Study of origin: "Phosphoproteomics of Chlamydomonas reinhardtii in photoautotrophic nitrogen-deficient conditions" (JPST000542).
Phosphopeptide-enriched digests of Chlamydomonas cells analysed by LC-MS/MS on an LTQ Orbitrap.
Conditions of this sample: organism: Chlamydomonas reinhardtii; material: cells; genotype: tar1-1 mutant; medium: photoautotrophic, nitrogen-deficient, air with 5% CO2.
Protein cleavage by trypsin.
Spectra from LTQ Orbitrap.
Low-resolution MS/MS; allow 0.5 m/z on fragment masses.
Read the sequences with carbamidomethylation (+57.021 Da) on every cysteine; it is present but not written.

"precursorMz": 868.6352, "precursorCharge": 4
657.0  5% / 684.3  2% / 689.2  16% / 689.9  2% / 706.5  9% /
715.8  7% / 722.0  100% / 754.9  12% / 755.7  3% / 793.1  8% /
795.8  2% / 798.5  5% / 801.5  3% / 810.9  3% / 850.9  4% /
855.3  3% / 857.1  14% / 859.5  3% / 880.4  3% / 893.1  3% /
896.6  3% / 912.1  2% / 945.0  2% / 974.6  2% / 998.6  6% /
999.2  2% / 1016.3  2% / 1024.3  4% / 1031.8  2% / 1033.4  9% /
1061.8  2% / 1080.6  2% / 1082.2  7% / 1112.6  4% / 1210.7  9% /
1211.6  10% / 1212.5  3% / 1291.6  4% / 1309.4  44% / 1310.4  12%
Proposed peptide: VPM[Oxidation]S[Phospho]PVGSDDEVPS[Phospho]DAEGDVPVVGIRPSGGAFR 0.40 or VPM[Oxidation]SPVGS[Phospho]DDEVPS[Phospho]DAEGDVPVVGIRPSGGAFR 0.15
Same sequence; the site is what is uncertain.
Observed mass: 3470.512 Da
What each peak is, assuming the first:
ion	m/z
b6-H2O or y21-H3PO4+++	689.2
y14++	706.5
y21+++	722.0
y22+++	754.9
y17++	857.1
b16++	880.4
y20++	1033.4
b12-H3PO4	1211.6
b12-H3PO4 M+1	1212.5
b12	1309.4
b12 M+1	1310.4